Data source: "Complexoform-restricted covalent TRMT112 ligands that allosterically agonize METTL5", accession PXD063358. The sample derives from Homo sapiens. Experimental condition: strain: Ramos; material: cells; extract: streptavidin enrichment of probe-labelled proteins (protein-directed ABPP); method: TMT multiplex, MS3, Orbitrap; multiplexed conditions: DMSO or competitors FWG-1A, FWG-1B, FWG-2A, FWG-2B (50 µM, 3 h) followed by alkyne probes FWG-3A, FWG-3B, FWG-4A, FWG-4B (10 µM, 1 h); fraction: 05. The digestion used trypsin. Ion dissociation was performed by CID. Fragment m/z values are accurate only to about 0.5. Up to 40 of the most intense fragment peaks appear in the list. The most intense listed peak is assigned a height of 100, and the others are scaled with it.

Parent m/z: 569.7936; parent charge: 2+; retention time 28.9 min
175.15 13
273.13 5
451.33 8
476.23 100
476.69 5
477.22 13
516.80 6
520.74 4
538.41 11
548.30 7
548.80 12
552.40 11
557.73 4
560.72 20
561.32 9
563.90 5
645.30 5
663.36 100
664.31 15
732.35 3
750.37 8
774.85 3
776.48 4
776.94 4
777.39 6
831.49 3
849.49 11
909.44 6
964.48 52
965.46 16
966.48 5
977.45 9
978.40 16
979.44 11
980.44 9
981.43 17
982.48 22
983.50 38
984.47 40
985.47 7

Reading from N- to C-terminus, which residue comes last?
R, that is, arginine.

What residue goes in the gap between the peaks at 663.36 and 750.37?
Measured gap 87.01 versus residue mass 87.03: a match to serine (S).

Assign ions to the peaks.
y1 +R at 175.15 | y4 +SVD at 476.23 | y6 +WD at 777.39 | b2 +[+304.2071]-GW at 548.30 | b3 +D at 663.36 | b4 +S at 750.37 | b5 +V at 849.49 | b6 +D at 964.48 | y2-NH3 at 273.13 | b3-H2O at 645.30 | b4-H2O at 732.35 | b5-H2O at 831.49 | precursor-H2O++ at 560.72 | b3 isotope at 664.31 | b6 isotope at 965.46

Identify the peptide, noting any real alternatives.
[+304.2071]-GWDSVDR
Confidence: 0.99

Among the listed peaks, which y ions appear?
y1, y4 and y6.